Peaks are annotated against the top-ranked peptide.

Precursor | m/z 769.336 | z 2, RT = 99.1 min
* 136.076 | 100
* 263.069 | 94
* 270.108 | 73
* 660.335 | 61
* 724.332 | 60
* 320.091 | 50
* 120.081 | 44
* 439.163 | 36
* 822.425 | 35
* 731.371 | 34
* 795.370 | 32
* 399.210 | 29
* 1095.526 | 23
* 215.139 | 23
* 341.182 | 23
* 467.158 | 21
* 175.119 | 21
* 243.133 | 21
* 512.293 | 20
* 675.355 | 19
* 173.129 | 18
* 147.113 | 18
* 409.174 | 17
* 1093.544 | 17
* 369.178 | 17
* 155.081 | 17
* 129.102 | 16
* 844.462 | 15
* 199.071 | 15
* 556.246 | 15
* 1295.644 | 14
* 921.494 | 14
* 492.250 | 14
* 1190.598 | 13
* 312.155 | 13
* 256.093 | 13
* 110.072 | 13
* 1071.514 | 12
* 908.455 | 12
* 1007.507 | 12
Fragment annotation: 147.113 y1, 409.174 y3, 556.246 y4, 724.332 y6, 795.370 y7, 908.455 y8, 1071.514 y9, 263.069 b2, 320.091 b3, 467.158 b4, 129.102 y1-H2O, 660.335 y6-CH4SO, 731.371 y7-CH4SO, 844.462 y8-CH4SO, 199.071 b2-CH4SO, 256.093 b3-CH4SO, 439.163 a4, 120.081 F immonium, 136.076 Y immonium
Candidates, best first:
* M(+15.99)DGFYIAPAFM(+15.99)DK (prob. 99%)
PTMs: oxidation on M1 and oxidation on M11 | Chemical formula: C70H100N14O21S2 | Monoisotopic mass: 1536.6629 Da | Intensity explained: 60% | Cleavages seen: 9 of 12 | Order not shown by the fragments: M1-D2, P8-A9, M11-D12

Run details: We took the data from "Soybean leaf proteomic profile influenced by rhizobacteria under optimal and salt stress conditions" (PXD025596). Species: Glycine max. Leaf protein extracted with a plant total protein kit after methanol/acetone washes, tryptic digestion, shotgun LC-MS/MS on Orbitrap, Mascot search against soybean RefSeq. Recorded for this sample: material: leaf; setting: growth chamber, vermiculite; time: 28 days after planting. The digesting enzyme was trypsin. Acquired on Q Exactive HF.